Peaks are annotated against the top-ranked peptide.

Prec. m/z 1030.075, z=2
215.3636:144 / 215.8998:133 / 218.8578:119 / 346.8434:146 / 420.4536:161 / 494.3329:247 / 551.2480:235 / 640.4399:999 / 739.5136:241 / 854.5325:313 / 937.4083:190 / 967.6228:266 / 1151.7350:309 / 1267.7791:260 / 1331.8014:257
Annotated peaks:
| m/z | ion |
|---|---|
| 494.33 | internal PGLLL |
| 551.25 | b5 |
| 640.44 | y6 |
| 739.51 | y7 |
| 854.53 | y8 |
| 967.62 | y9 |
| 1151.74 | y11 |
Interpretation: YSSNVIEDALLDVPGLLLK
Reliability: 90%
Modified residues: none
Share of listed intensity explained: 65%
Cleavages seen: 6 of 18
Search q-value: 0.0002
Order not shown by the fragments: Y1-V5, I6-D8, A9-L10, P14-K19

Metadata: Organism(s): Galleria mellonella. Recorded for this sample: material: saliva; time: larva; medium: beeswax. Peptides were produced with trypsin as the protease. Data were collected on Q Exactive HF.